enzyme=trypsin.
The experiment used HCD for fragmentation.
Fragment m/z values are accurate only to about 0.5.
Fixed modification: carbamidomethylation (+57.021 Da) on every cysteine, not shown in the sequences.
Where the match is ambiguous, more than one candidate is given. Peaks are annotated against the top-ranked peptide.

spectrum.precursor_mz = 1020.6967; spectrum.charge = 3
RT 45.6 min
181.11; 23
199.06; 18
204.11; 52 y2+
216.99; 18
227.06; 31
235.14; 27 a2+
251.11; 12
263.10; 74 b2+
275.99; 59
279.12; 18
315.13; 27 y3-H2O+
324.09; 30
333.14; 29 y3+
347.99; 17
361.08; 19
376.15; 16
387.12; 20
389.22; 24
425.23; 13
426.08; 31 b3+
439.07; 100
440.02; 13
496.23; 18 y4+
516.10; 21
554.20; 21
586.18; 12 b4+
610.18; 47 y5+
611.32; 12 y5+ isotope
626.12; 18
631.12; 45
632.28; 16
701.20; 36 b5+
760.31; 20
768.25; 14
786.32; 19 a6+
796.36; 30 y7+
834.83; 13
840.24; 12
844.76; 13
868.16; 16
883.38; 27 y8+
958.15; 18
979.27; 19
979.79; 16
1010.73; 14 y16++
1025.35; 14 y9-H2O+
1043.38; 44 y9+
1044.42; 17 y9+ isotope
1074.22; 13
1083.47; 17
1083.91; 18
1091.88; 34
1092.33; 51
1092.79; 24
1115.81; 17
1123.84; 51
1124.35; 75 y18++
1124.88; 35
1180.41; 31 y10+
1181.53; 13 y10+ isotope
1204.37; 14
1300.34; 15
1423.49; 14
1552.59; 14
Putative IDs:
1. FDYCDIPECEDECM[+15.9949]HCSGENYEGK (confidence 0.98)
Chemical formula: C123H174N32O50S5; Precursor error: +0.7 ppm; Precursor neutral mass: 3059.068 Da; Order not shown by the fragments: F1-D2, P7-E8, C9-M14, G18-E19, G23-K24